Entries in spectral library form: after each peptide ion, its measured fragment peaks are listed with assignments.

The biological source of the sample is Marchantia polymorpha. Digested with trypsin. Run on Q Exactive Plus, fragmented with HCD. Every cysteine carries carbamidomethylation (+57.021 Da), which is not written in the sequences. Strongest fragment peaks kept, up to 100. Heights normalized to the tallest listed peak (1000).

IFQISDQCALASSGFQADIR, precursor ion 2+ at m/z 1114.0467
101.0645 <31>
101.0709 <362> <imm(Q)>
108.9350 <28>
108.9419 <40>
116.8277 <25>
116.8353 <41>
120.0803 <117> <imm(F)>
126.0546 <40>
129.1019 <52>
136.0751 <28>
138.0542 <44>
168.0640 <26>
169.0966 <25>
175.1183 <239> <y1>
186.0756 <27>
191.7549 <24>
197.1276 <33>
201.1227 <30> <internal IS>
204.0851 <86>
214.1539 <100> <internal QI-28>
233.1637 <189> <a2>
242.1486 <80> <internal QI>
261.1588 <235> <b2>
276.1328 <215> <internal FQ>
278.1855 <25>
288.1690 <27>
288.2016 <727> <y2>
329.1811 <38> <internal QIS>
331.1234 <32> <internal SDQ>
345.1575 <28> <internal CAL>
361.2201 <35> <a3>
389.2164 <1000> <b3>
389.2671 <34>
403.2289 <145> <y3>
426.1963 <54>
444.2076 <114> <internal QISD>
456.1883 <24>
458.2367 <53>
474.2587 <129>
476.2479 <50> <internal FQIS>
502.2997 <142> <b4>
555.2375 <40>
562.1883 <57>
571.3213 <30> <b5-18>
572.2664 <31>
588.2402 <29>
589.3304 <55> <b5>
591.2707 <38>
602.3218 <129> <y5>
657.2582 <24>
675.2717 <61>
686.3425 <39> <b6-18>
702.3123 <24>
704.3588 <49> <b6>
719.3351 <47>
746.3024 <25>
749.3925 <75> <y6>
788.3553 <40>
806.4120 <259> <y7>
814.4014 <50> <b7-18>
815.3875 <29> <b7-17>
832.4146 <66> <b7>
856.4358 <25>
857.4503 <25>
864.3934 <22>
893.4419 <352> <y8>
914.4261 <26>
916.4211 <30>
950.4113 <30>
963.4457 <33> <y9-17>
972.4777 <26>
974.9531 <46> <y18-18^2>
980.4750 <773> <y9>
992.4398 <50> <b8>
1014.0338 <28>
1033.4841 <22>
1035.4971 <36>
1045.4661 <39> <b9-18>
1046.4534 <30> <b9-17>
1047.4719 <24>
1051.5107 <841> <y10>
1053.5040 <29>
1057.4854 <25>
1063.4786 <121> <b9>
1065.5209 <30>
1134.5157 <37>
1164.5986 <356> <y11>
1176.5629 <83> <b10>
1235.6304 <351> <y12>
1247.6040 <39> <b11>
1378.6235 <33> <y13-17>
1395.6709 <353> <y13>
1506.7106 <86>
1523.7262 <169> <y14>
1638.7433 <210> <y15>
1708.7318 <31>
1725.7769 <473> <y16>
1727.7527 <57>
1838.8630 <156> <y17>
1840.8389 <24>
ID confidence: very high, 99%

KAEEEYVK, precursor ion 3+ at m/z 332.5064
100.0760 <60>
101.0711 <70>
101.1076 <56> <a1>
102.0552 <338> <imm(E)>
104.0530 <476>
106.0488 <61>
107.0493 <74>
110.0711 <88>
112.0870 <56>
113.0709 <48>
114.0550 <46>
115.0866 <52>
116.0709 <55>
116.0816 <40>
118.0861 <42>
119.0491 <38>
120.0808 <808>
127.0864 <63>
128.0708 <45>
128.0816 <51>
129.0657 <61>
129.1022 <1000> <y1-18>
130.0497 <48>
130.0690 <94>
130.0862 <391> <y1-17>
131.0813 <50>
133.0425 <38>
134.0600 <49>
136.0755 <809> <imm(Y)>
138.0546 <65>
143.1177 <60>
145.0971 <86>
147.1125 <751> <y1>
148.0751 <51>
152.0705 <210>
155.0814 <81>
155.1177 <79>
157.0967 <42>
158.0920 <78>
159.0760 <76>
165.1022 <41>
169.0972 <42>
173.0914 <99>
173.1282 <84>
175.0895 <221>
175.1186 <451>
176.9892 <96>
181.0961 <45>
182.1284 <39> <b2-18>
183.1123 <98> <b2-17>
185.0917 <47>
185.1280 <43>
187.1431 <78>
199.1073 <45>
200.1385 <134> <b2>
201.1227 <55>
203.0840 <73>
205.0961 <122>
216.1342 <72>
218.1502 <96>
219.0789 <41>
221.1276 <40>
229.1165 <43>
233.0938 <61>
234.1442 <288>
241.0818 <43>
244.1649 <44>
245.0908 <65>
246.1799 <160> <y2>
247.1070 <51>
250.1183 <90>
262.1175 <96>
271.1206 <84>
272.1060 <85>
272.1705 <147>
276.1653 <76>
288.2022 <90>
289.1319 <130>
289.1607 <58>
290.1443 <64>
299.1401 <79>
304.1600 <41>
305.1828 <170>
308.1659 <37>
311.1712 <88> <b3-18>
329.1816 <52> <b3>
375.2357 <79>
388.2292 <195>
403.2306 <102>
406.2298 <54>
409.2435 <102> <y3>
440.2129 <56> <b4-18>
458.2221 <57> <b4>
460.2520 <219>
461.2530 <305>
484.2383 <47>
531.2859 <169>
532.2897 <520>
543.3237 <67>
551.2926 <50>
ID confidence: very high, 99%

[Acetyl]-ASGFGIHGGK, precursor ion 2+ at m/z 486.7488
100.8710 <31>
104.0531 <68>
110.0713 <133> <imm(H)>
114.0551 <242> <b1>
117.0657 <40> <internal SG-28>
120.0809 <316> <imm(F)>
127.0500 <45> <internal SG-18>
129.1023 <98> <y1-18>
130.0858 <46> <y1-17>
136.0752 <70>
140.9716 <28>
143.0815 <102>
143.1175 <71> <internal GI-28>
145.0611 <42> <internal SG>
147.1122 <73> <y1>
159.1125 <100>
164.2853 <28>
165.2964 <30>
171.1124 <109> <internal GI>
171.1487 <731>
173.0915 <107> <a2>
173.1279 <459>
175.1181 <123>
177.1018 <86> <internal GF-28>
183.0766 <162> <b2-18>
187.1069 <81> <y2-17>
191.0842 <71>
199.1436 <275>
201.0861 <136> <b2>
201.1230 <304>
204.1340 <78> <y2>
205.0973 <42> <internal GF>
212.1025 <40>
240.0974 <417> <b3-18>
241.1575 <28>
252.1086 <42> <internal HGG>
258.1081 <247> <b3>
261.1543 <272> <y3>
268.1650 <116>
269.1381 <114>
272.1685 <48>
286.1760 <59>
293.0255 <28>
297.1332 <40>
300.1918 <77>
304.2468 <34>
308.1719 <70> <internal GIH>
349.1503 <64> <internal SGFG>
349.1899 <70>
358.1969 <262> <y7^2>
380.2021 <46> <y4-18>
386.7072 <278> <y8^2>
398.2126 <312> <y4>
405.1764 <58> <b4>
416.2595 <166>
420.5406 <40>
421.2179 <108> <y9-18^2>
422.2121 <51>
430.2230 <406> <y9^2>
443.2497 <51>
448.2173 <34>
462.1953 <108> <b5>
468.7364 <33>
473.9891 <44>
477.7414 <65> <precursor-18^2>
511.1102 <35>
511.2984 <63> <y5>
512.2606 <34>
525.2400 <40>
529.3072 <124>
531.3019 <43>
550.3075 <54>
552.3067 <34>
563.2426 <50>
568.3195 <660> <y6>
588.3094 <372>
589.3036 <39>
599.2980 <52>
600.3479 <172>
601.3470 <192>
671.3763 <144>
672.3860 <287>
676.3223 <85>
687.3748 <127>
715.3861 <289> <y7>
716.3985 <43>
753.3944 <71>
770.4479 <79>
771.4515 <303>
772.4067 <356> <y8>
774.4085 <1000>
859.4377 <320> <y9>
866.6599 <36>
873.4725 <57>
ID confidence: very high, 99%